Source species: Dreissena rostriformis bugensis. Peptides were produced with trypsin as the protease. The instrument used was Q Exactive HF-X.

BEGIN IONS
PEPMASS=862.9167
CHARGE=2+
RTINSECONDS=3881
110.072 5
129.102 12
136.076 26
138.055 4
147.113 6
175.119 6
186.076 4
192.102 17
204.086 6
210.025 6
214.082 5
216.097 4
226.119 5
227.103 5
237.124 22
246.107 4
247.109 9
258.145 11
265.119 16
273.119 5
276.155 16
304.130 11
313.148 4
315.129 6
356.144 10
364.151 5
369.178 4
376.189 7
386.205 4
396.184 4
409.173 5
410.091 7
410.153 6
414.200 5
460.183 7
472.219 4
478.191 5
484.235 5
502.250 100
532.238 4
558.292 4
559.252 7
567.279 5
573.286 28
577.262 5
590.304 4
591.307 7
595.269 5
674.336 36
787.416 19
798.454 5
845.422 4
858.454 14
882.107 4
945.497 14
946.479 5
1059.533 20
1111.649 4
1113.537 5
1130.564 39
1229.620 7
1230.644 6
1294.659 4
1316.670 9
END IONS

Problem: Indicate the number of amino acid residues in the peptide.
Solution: 17 residues in total.

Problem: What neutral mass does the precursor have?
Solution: 1723.819 Da, which is the difference m/z − 1.00728 multiplied by 2.

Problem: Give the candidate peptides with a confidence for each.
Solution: YTGSSVANSAITAPEEK (confident, 99%)

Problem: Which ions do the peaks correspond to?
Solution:
  129.102 y1-H2O
  136.076 Y immonium
  147.113 y1
  227.103 internal PE
  237.124 a2
  246.107 internal TGS
  247.109 b2-H2O
  258.145 y2-H2O
  265.119 b2
  273.119 internal ANS
  276.155 y2
  304.130 b3-H2O
  356.144 internal PEE
  386.205 internal NSAI
  409.173 b4
  478.191 b5-H2O
  484.235 y4-H2O
  502.250 y4
  567.279 a6
  573.286 y5
  577.262 b6-H2O
  595.269 b6
  674.336 y6
  787.416 y7
  858.454 y8
  945.497 y9
  1059.533 y10
  1113.537 y11-NH3
  1130.564 y11
  1229.620 y12
  1316.670 y13

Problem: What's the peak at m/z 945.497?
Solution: The ion at m/z 945.497 is y9, corresponding to the last 9 residues (SAITAPEEK), charge 1+.

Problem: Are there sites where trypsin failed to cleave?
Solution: No.